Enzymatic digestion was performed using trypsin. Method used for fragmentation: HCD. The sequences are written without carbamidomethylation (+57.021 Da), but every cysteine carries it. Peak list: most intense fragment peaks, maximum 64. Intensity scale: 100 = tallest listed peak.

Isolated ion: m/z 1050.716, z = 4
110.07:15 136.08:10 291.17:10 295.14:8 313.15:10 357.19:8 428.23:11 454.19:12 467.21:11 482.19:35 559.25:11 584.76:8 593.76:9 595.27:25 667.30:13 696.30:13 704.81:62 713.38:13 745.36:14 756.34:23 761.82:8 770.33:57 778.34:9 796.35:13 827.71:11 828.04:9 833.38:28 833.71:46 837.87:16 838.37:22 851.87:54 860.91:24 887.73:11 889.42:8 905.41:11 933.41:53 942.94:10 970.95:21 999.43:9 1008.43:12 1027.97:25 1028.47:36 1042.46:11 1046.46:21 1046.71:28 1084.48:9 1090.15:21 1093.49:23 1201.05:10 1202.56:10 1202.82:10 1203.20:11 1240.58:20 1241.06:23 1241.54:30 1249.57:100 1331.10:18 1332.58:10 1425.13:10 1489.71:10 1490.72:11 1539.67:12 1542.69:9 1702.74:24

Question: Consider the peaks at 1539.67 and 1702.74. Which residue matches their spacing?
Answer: Peak-to-peak difference 163.07; matches tyrosine (Y), residue mass 163.06.

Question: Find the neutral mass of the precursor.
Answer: 4198.835 Da, the result of (m/z minus 1.00728) times 4.

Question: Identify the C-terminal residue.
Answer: That is lysine (K).

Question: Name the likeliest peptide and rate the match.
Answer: (+42.01)-MNGHISNHPSSFGMYPSQMNGYGSSPTFSQTDREHGSK, probability 0.99

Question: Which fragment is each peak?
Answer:
- immonium H, 110.07
- immonium Y, 136.08
- y3, 291.17
- int(PSQ-H2O), 295.14
- int(PSQ), 313.15
- y6++, 357.19
- y4, 428.23
- a4, 454.19
- b8++, 467.21
- b4, 482.19
- b10++, 559.25
- b11-H2O++, 593.76
- b5, 595.27
- b12-H2O++, 667.30
- b13-NH3++, 696.30
- b13++, 704.81
- y6, 713.38
- y13++, 745.36
- b14-NH3++, 761.82
- b14++, 770.33
- b7-H2O, 778.34
- b7, 796.35
- y23+++, 833.38
- y23+++ iso1, 833.71
- b15++, 851.87
- y16++, 860.91
- y24+++, 887.73
- a8, 905.41
- b8, 933.41
- y18++, 970.95
- y19++, 1027.97
- y19++ iso1, 1028.47
- p-NH3++++, 1046.46
- p-NH3++++ iso1, 1046.71
- y20-H2O++, 1084.48
- y20++, 1093.49
- y22++, 1201.05
- y23-NH3++, 1241.06
- y23++, 1249.57
- y24++, 1331.10
- y26++, 1425.13
- y13, 1489.71
- y13 iso1, 1490.72
- b14, 1539.67
- b15, 1702.74